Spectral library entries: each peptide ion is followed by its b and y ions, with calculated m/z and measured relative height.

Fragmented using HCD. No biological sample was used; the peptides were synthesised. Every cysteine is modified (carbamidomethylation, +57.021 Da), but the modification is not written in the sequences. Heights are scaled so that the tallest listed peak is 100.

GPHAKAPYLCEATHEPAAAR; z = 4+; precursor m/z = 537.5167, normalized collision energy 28
155.0815	6% [b2]
175.1190	4% [y1]
243.1452	32% [y5^2+]
246.1561	3% [y2]
281.6584	1% [b6^2+]
292.1404	7% [b3]
317.1932	4% [y3]
330.1848	7% [b7^2+]
363.1775	4% [b4]
376.1959	8% [y7^2+]
388.2303	6% [y4]
404.8524	5% [y11^3+]
411.7165	13% [b8^2+]
426.7198	2% [y8^2+]
442.5471	3% [y12^3+]
462.2383	5% [y9^2+]
468.2585	19% [b9^2+]
485.2831	100% [y5]
491.2725	4% [b5]
511.9138	21% [b14^3+]
526.7596	11% [y10^2+]
529.2524	29% [y14^3+]
548.2739	6% [b10^2+]
552.9315	3% [y15^3+]
554.9280	59% [b15^3+]
562.3096	8% [b6]
587.2789	2% [b16^3+]
595.6298	1% [y16^3+]
606.7750	39% [y11^2+]
610.9579	2% [b17^3+]
612.7952	5% [b11^2+]
614.3256	15% [y6]
619.3088	11% [y17^3+]
648.3137	4% [b12^2+]
663.3170	26% [y12^2+]
664.9951	20% [y18^3+]
698.8375	9% [b13^2+]
744.8486	7% [y13^2+]
751.3846	3% [y7]
767.3670	4% [b14^2+]
793.3750	6% [y14^2+]
822.4257	6% [b8]
828.8936	2% [y15^2+]
831.8883	7% [b15^2+]
852.4323	2% [y8]
935.5098	2% [b9]

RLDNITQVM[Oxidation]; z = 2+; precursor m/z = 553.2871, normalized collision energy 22
166.0532	84% [y1]
265.1216	67% [y2]
270.1924	1% [b2]
357.2007	3% [b6^2+]
385.2194	2% [b3]
393.1802	13% [y3]
421.2299	6% [b7^2+]
470.7642	12% [b8^2+]
494.2279	18% [y4]
499.2623	4% [b4]
607.3120	1% [y5]
612.3464	33% [b5]
713.3940	26% [b6]
841.4526	100% [b7]
940.5211	99% [b8]

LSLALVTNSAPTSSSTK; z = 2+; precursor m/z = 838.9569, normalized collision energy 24
147.1128	15% [y1]
201.1234	16% [b2]
314.2074	9% [b3]
385.2445	56% [b4]
498.3286	32% [b5]
597.3970	33% [b6]
707.3570	67% [y7]
778.3941	37% [y8]
782.4149	15% [y16^2+]
865.4261	29% [y9]
979.4691	57% [y10]
1080.5167	100% [y11]
1179.5852	46% [y12]
1292.6692	25% [y13]

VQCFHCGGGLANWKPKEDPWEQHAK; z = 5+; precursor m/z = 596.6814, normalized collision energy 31
147.1128	13% [y1]
218.1499	12% [y2]
228.1343	33% [b2]
336.6497	2% [b5^2+]
355.2088	12% [y3]
388.1649	5% [b3]
399.6983	2% [y6^2+]
448.2247	100% [y7^2+]
483.2674	12% [y4]
498.2563	2% [y12^3+]
505.7382	4% [y8^2+]
560.2827	3% [y13^3+]
570.2595	2% [y9^2+]
612.3100	47% [y5]
614.2960	3% [b16^3+]
621.9761	7% [y15^3+]
634.3069	4% [y10^2+]
672.2922	4% [b5]
682.8333	41% [y11^2+]
695.6525	7% [b18^3+]
697.6851	4% [y18^3+]
746.8808	12% [y12^2+]
770.0358	7% [y20^3+]
798.3893	20% [y6]
815.7220	6% [y21^3+]
839.9205	8% [y13^2+]
889.3444	6% [b7]
895.4421	48% [y7]
896.9419	9% [y14^2+]
932.4604	11% [y15^2+]
1010.4690	4% [y8]
1139.5116	4% [y9]
1364.6593	6% [y11]

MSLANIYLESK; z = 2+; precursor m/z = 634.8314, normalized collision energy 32
147.1128	11% [y1]
219.0798	75% [b2]
234.1448	37% [y2]
332.1638	26% [b3]
363.1874	31% [y3]
403.2010	7% [b4]
476.2715	40% [y4]
517.2439	4% [b5]
525.7951	2% [y9^2+]
630.3279	5% [b6]
639.3348	91% [y5]
752.4189	30% [y6]
866.4618	80% [y7]
937.4989	100% [y8]
1050.5830	41% [y9]
1137.6150	48% [y10]

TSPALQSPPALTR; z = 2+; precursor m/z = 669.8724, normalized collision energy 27
175.1190	1% [y1]
189.0870	2% [b2]
276.1666	1% [y2]
286.1397	1% [b3]
327.7003	1% [y6^2+]
357.1768	7% [b4]
389.2507	1% [y3]
435.2456	1% [y8^2+]
460.2878	1% [y4]
470.2609	6% [b5]
491.7876	2% [y9^2+]
527.3062	1% [y10^2+]
557.3406	2% [y5]
575.8326	100% [y11^2+]
598.3195	4% [b6]
619.3486	3% [y12^2+]
654.3933	32% [y6]
685.3515	3% [b7]
741.4254	34% [y7]
869.4839	29% [y8]
950.4942	1% [b10]
982.5680	10% [y9]
1053.6051	4% [y10]
1063.5782	1% [b11]
1150.6578	5% [y11]

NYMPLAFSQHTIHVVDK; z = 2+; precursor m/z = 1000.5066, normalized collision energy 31
147.1128	6% [y1]
262.1397	14% [y2]
278.1135	75% [b2]
361.2082	21% [y3]
409.1540	52% [b3]
460.2766	10% [y4]
597.3355	18% [y5]
619.2908	3% [b5]
655.8462	2% [y11^2+]
690.3279	6% [b6]
691.3647	11% [y12^2+]
710.4196	7% [y6]
770.8719	4% [b13^2+]
796.4332	100% [y14^2+]
811.4672	11% [y7]
820.4061	4% [b14^2+]
837.3964	15% [b7]
861.9534	30% [y15^2+]
927.4538	3% [b16^2+]
943.4851	3% [y16^2+]
948.5261	16% [y8]
1076.5847	4% [y9]
1163.6167	20% [y10]
1189.5459	3% [b10]
1310.6852	21% [y11]
1381.7223	13% [y12]
1591.8591	33% [y14]

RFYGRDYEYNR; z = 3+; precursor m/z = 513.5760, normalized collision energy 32
175.1190	23% [y1]
226.6162	1% [y3^2+]
289.1619	6% [y2]
304.1768	5% [b2]
340.6850	10% [b5^2+]
372.6692	1% [y5^2+]
398.1985	31% [b6^2+]
430.1827	1% [y6^2+]
452.2252	31% [y3]
467.2401	7% [b3]
479.7301	6% [b7^2+]
508.2332	100% [y7^2+]
524.2616	8% [b4]
536.7440	4% [y8^2+]
544.2514	38% [b8^2+]
581.2678	20% [y4]
618.2756	17% [y9^2+]
625.7831	12% [b9^2+]
682.8046	20% [b10^2+]
691.8098	43% [y10^2+]
744.3311	18% [y5]
859.3581	9% [y6]

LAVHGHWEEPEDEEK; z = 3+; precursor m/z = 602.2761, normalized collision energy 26
147.1128	20% [y1]
185.1284	48% [b2]
276.1554	20% [y2]
284.1969	8% [b3]
308.1717	7% [b6^2+]
373.6638	50% [y6^2+]
401.2114	14% [b7^2+]
405.1980	13% [y3]
421.2558	12% [b4]
438.1851	10% [y7^2+]
465.7327	62% [b8^2+]
478.2773	4% [b5]
520.2249	11% [y4]
530.2540	80% [b9^2+]
578.7803	7% [b10^2+]
595.7460	11% [y9^2+]
615.3362	49% [b6]
649.2675	11% [y5]
692.7862	33% [y11^2+]
700.8151	25% [b12^2+]
746.3203	100% [y6]
761.3157	89% [y12^2+]
765.3364	33% [b13^2+]
810.8499	86% [y13^2+]
846.3685	47% [y14^2+]
875.3629	39% [y7]
1004.4055	20% [y8]
1059.5006	18% [b9]
1190.4847	6% [y9]

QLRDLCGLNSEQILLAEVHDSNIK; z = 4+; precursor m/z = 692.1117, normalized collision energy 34
147.1128	66% [y1]
242.1499	32% [b2]
260.1969	14% [y2]
357.1825	24% [y6^2+]
406.7167	17% [y7^2+]
422.2107	21% [b7^2+]
461.2718	27% [y4]
506.7565	31% [y9^2+]
513.2780	16% [b4]
563.2986	32% [y10^2+]
576.2988	36% [y5]
579.2902	11% [b10^2+]
619.8406	40% [y11^2+]
626.3621	13% [b5]
713.3577	65% [y6]
786.3927	23% [b6]
812.4261	63% [y7]
843.4141	100% [b7]
877.4669	12% [b15^2+]
905.4707	19% [y16^2+]
941.4687	38% [y8]
956.4982	38% [b8]
990.5234	14% [y18^2+]
1012.5058	77% [y9]
1070.5388	23% [y19^2+]
1070.5411	23% [b9]
1125.5898	57% [y10]
1184.5942	11% [y21^2+]
1238.6740	45% [y11]
1351.7579	11% [y12]

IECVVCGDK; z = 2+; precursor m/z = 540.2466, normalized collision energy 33
147.1128	34% [y1]
243.1339	45% [b2]
319.1612	14% [y3]
403.1646	12% [b3]
419.1833	10% [y7^2+]
479.1919	46% [y4]
502.2330	4% [b4]
578.2603	56% [y5]
677.3287	34% [y6]
837.3593	100% [y7]
966.4019	41% [y8]

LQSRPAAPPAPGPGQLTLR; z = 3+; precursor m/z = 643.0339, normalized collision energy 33
175.1190	5% [y1]
242.1499	4% [b2]
288.2030	2% [y2]
291.6715	1% [b5^2+]
327.1901	1% [b6^2+]
362.7086	6% [b7^2+]
389.2507	6% [y3]
392.7374	38% [y7^2+]
411.2350	45% [b8^2+]
421.2481	9% [y8^2+]
459.7614	15% [b9^2+]
469.7745	100% [y9^2+]
485.2831	5% [b4]
495.2800	10% [b10^2+]
502.3347	9% [y4]
505.2931	1% [y10^2+]
543.8063	1% [b11^2+]
553.8195	1% [y11^2+]
572.3171	1% [b12^2+]
582.3358	2% [b5]
602.3458	30% [y12^2+]
630.3933	7% [y5]
653.3729	4% [b6]
687.4148	13% [y6]
724.4100	69% [b7]
784.4676	32% [y7]
821.4628	3% [b8]
841.4890	39% [y8]
843.4759	11% [y17^2+]
907.5052	1% [y18^2+]
918.5156	1% [b9]
938.5418	82% [y9]
989.5527	69% [b10]
1009.5789	11% [y10]
1106.6317	14% [y11]
1143.6270	4% [b12]
1203.6844	1% [y12]

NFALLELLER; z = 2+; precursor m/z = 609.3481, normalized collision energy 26
175.1190	6% [y1]
262.1186	62% [b2]
304.1616	8% [y2]
333.1557	71% [b3]
417.2456	8% [y3]
443.2738	2% [y7^2+]
446.2398	18% [b4]
478.7924	1% [y8^2+]
530.3297	16% [y4]
552.3266	3% [y9^2+]
559.3239	5% [b5]
659.3723	48% [y5]
688.3665	2% [b6]
772.4564	76% [y6]
801.4505	1% [b7]
885.5404	70% [y7]
956.5775	100% [y8]
1103.6459	1% [y9]